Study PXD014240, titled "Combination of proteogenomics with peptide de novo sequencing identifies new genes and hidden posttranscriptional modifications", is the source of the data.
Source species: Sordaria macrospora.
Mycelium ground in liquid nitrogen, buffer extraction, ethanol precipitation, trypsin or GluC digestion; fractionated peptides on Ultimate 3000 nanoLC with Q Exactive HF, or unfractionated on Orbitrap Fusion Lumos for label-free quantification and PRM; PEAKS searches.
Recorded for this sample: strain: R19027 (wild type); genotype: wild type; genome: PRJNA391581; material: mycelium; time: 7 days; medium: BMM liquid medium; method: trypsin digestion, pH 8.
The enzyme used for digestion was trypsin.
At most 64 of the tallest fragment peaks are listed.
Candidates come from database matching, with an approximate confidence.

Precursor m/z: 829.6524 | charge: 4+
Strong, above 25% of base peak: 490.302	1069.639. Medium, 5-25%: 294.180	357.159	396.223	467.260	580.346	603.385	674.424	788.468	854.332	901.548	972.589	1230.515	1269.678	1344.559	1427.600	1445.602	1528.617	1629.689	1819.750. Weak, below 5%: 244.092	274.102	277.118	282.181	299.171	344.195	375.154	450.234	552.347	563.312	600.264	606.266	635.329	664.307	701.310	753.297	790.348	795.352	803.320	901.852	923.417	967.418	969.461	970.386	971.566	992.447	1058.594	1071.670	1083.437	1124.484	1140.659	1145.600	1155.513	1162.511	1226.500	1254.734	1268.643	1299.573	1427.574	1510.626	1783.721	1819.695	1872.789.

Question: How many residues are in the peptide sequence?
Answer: Number of residues: 30.

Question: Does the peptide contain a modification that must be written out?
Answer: Yes - carbamidomethylation on C3 and carbamidomethylation on C9.

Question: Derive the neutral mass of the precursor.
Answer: 3314.580 Da, found by subtracting 1.00728 from the m/z and multiplying the difference by 4.

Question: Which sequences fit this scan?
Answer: {"LTC(+57.02)PWHGAC(+57.02)FNTTTGDIENAPALNALPVFK": 0.99}

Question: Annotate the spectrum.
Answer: 244.092 -> int. EN; 274.102 -> int. TGD; 282.181 -> int. PAL; 294.180 -> y2; 299.171 -> int. ALN; 344.195 -> int. PVF; 357.159 -> b3-H2O; 396.223 -> int. PALN; 467.260 -> int. PALNA; 490.302 -> y4; 580.346 -> int. PALNAL; 603.385 -> y5; 674.424 -> y6; 788.468 -> y7; 795.352 -> b6; 901.548 -> y8; 923.417 -> b8; 972.589 -> y9; 1069.639 -> y10; 1230.515 -> b10; 1344.559 -> b11; 1427.600 -> b12-H2O; 1445.602 -> b12; 1629.689 -> b14-H2O; 1819.750 -> b16